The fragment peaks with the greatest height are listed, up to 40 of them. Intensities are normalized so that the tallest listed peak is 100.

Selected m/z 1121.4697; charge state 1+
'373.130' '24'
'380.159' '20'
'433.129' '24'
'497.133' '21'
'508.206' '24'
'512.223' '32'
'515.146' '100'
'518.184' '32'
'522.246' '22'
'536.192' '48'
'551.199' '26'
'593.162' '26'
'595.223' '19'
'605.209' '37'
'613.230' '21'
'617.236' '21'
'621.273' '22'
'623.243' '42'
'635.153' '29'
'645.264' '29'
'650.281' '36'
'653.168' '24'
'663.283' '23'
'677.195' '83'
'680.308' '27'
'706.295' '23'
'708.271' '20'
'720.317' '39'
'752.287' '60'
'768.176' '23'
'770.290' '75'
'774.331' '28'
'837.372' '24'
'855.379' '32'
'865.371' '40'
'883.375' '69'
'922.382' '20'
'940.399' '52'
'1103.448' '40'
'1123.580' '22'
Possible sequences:
* YADGESFLGY - 0.99
Modified residues: none
Theoretical neutral mass: 1120.4713 Da
Error: -7.9 ppm
Cleavages seen: 4 of 9
Taxon: Homo sapiens
Ion assignments:
int ADGE: 373.130
a5: 508.206
b5-H2O: 518.184
b5: 536.192
b6-H2O: 605.209
b7-H2O: 752.287
b7: 770.290
a8: 855.379
b8-H2O: 865.371
b8: 883.375
b9-H2O: 922.382
b9: 940.399
p-H2O: 1103.448

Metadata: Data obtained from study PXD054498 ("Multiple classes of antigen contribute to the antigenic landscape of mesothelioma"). This one is from Homo sapiens. Take into account that no protease digestion was applied to these peptides. MS/MS acquired on Bruker Daltonics timsTOF series.